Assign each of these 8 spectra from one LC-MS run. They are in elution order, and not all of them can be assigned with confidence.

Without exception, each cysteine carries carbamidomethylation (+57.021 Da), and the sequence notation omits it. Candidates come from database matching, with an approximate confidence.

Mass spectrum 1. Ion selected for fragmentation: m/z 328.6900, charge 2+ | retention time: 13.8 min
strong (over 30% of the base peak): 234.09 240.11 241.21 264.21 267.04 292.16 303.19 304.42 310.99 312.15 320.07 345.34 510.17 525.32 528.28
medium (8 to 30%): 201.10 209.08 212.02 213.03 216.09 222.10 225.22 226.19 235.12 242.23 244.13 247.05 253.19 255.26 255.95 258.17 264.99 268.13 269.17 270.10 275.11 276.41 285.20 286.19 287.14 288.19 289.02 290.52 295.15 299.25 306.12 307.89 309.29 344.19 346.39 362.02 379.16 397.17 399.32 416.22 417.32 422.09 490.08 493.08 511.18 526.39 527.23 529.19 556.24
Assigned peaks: no assignments
Potential peptides: none found

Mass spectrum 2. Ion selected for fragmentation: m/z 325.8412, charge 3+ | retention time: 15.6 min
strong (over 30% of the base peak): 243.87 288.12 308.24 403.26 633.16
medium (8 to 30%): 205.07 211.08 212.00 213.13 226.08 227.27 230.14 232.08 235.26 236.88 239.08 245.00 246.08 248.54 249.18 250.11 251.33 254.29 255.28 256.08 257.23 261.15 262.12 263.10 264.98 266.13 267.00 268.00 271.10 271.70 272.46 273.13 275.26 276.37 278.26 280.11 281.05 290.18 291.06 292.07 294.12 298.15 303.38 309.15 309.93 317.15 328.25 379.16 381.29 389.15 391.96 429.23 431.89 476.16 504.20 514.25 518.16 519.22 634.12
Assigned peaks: 290.18 is y2 +DR, 389.15 is y3 +V, 518.16 is y4 +E, 633.16 is y5 +D, 317.15 is y5^2, 381.29 is y6^2 +K, 431.89 is y7^2 +T, 288.12 is y7^3, 294.12 is b5^2, 308.24 is y5-18^2, 519.22 is y4 iso1, 634.12 is y5 iso1
Potential peptides:
* LTKDEVDR 90%
Elemental formula: C40H70N12O16
Mass error: -1.5 ppm
Intensity explained: 37%
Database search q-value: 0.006
Taxon: Bacillus subtilis

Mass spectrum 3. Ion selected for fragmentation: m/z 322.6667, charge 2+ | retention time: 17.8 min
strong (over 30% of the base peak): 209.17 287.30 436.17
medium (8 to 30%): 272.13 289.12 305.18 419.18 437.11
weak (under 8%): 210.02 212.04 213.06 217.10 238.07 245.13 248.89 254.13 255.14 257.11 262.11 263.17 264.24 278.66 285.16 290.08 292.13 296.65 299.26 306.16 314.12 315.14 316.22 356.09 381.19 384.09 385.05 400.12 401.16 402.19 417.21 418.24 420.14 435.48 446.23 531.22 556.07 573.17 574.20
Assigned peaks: no assignments
Potential peptides: unassigned

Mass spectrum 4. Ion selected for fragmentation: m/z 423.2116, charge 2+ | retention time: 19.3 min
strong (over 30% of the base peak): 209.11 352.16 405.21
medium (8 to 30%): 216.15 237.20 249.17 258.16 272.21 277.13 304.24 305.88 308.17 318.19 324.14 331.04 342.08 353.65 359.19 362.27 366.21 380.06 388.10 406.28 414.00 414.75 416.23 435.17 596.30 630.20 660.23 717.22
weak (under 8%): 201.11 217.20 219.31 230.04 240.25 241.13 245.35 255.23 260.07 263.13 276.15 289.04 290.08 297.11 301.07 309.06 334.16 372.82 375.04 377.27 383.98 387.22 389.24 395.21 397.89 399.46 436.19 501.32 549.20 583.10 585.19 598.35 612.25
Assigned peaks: no assignments
Potential peptides: not identified

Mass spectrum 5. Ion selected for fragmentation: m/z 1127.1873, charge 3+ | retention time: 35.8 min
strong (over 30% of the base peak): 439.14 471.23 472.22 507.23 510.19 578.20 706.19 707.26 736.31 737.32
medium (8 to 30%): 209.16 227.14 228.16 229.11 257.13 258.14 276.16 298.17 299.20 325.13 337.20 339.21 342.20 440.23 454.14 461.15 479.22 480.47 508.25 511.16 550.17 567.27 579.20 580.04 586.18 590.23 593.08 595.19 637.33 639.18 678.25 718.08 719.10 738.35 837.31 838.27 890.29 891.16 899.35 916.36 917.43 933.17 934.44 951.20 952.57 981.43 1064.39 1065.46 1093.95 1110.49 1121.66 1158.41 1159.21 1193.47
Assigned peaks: 276.16 is y2 +EK, 439.14 is y3 +Y, 510.19 is y4 +A, 639.18 is y5 +E, 736.31 is y6 +P, 837.31 is y7 +T, 1064.39 is y9 +LN, 1193.47 is y10 +E, 507.23 is b6, 578.20 is b7 +A, 706.19 is b8 +Q, 916.36 is b10 +PI, 1093.95 is b20^2, 1158.41 is b21^2 +E, 479.22 is a6, 678.25 is a8, 899.35 is b17^2 or b10-17, 934.44 is y23^3 or y8-17, 440.23 is y3 iso1, 511.16 is y4 iso1, 579.20 is b7 iso1, 737.32 is y6 iso1
Potential peptides:
* LGGAAHAQPIKLDYCSNCNDELNTPEAYEK via the M+1 peak 90%
Elemental formula: C143H220N40O51S2
Intensity explained: 46%

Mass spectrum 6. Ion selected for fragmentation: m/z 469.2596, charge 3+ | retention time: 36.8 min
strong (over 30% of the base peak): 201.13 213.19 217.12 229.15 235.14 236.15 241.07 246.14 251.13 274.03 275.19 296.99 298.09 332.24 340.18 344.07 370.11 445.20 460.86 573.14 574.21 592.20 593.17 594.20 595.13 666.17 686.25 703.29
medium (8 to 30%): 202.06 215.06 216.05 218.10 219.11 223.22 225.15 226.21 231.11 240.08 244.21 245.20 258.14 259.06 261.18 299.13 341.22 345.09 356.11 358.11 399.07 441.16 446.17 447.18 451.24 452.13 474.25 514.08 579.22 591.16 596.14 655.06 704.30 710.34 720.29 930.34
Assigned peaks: 332.24 is y3 +GQK, 445.20 is y4 +L, 223.22 is y4^2, 592.20 is y5 +F, 720.29 is y6 +Q, 216.05 is b2 +SK, 474.25 is b4 +EE, 573.14 is b5 +V, 686.25 is b6 +I, 344.07 is b6^2, 258.14 is y2-17
Potential peptides:
* SKEEVIQFLGQK 95%
Elemental formula: C63H104N16O20
Mass error: -3.1 ppm
Intensity explained: 18%
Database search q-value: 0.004
Taxon: Bacillus subtilis

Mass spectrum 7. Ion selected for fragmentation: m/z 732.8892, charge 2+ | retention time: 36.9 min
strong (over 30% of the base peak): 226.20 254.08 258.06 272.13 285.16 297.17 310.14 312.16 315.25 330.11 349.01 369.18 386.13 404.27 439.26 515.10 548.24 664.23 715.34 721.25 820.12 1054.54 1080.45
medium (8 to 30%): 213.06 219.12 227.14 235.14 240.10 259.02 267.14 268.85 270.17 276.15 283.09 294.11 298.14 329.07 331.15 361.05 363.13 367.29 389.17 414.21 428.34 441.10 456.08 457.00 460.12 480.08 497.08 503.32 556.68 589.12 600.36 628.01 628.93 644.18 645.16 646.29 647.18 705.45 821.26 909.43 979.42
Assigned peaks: no assignments
Potential peptides: unassigned

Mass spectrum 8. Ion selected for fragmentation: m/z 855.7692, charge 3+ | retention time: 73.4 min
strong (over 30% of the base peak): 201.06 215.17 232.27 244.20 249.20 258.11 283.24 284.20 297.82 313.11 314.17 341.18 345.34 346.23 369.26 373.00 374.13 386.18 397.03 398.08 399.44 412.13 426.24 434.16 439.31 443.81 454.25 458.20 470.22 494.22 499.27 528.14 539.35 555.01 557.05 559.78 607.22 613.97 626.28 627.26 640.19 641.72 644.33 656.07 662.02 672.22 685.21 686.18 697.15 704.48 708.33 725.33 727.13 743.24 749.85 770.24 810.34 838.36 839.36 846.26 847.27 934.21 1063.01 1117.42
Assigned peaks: no assignments
Potential peptides: no reliable match

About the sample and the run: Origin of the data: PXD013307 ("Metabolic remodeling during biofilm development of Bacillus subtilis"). Organism of origin: Bacillus subtilis subsp. subtilis NCIB 3610 = ATCC 6051 = DSM 10. Time-resolved study of metabolic remodeling during pellicle biofilm development in Bacillus subtilis, combining metabolomics, transcriptomics and proteomics. Biofilm cells were sampled at time points from 8 to 32 hours of growth; these runs are proteomic analyses of late biofilm time points. Recorded for this sample: strain: NCIB 3610; material: pellicle biofilm cells; time: 32 h. Digestion of the proteins employed trypsin. How were the ions fragmented? By HCD. Low-resolution MS/MS; allow 0.5 m/z on fragment masses.